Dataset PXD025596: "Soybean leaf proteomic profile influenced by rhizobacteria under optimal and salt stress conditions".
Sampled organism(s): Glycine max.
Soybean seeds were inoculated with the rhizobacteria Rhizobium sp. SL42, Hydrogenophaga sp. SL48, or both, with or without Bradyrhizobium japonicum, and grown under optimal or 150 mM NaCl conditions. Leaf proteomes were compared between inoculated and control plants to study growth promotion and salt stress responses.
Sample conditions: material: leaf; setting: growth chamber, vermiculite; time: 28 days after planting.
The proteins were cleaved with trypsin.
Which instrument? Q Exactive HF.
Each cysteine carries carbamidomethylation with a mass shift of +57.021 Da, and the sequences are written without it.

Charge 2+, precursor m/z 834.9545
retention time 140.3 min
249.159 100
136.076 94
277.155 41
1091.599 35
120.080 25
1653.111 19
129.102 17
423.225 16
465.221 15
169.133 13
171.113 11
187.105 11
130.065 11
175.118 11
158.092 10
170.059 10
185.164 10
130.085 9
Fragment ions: y3 +FEK at 423.225, y9 at 1091.599, b2 +IY at 277.155, b4 +MG at 465.221, y1-H2O at 129.102, y1-NH3 at 130.085, a2 at 249.159, GL internal at 171.113, imm(F) at 120.080, imm(Y) at 136.076
Likeliest peptide: IYMGLSLLQQVFEK
Reliability: 90%
Theoretical neutral mass: 1667.8957 Da
Mass error: -0.7 ppm
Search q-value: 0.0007
Measured neutral mass: 1667.894 Da
Stretches of unproven order: I1-Y2, M3-G4, S6-V11, F12-K14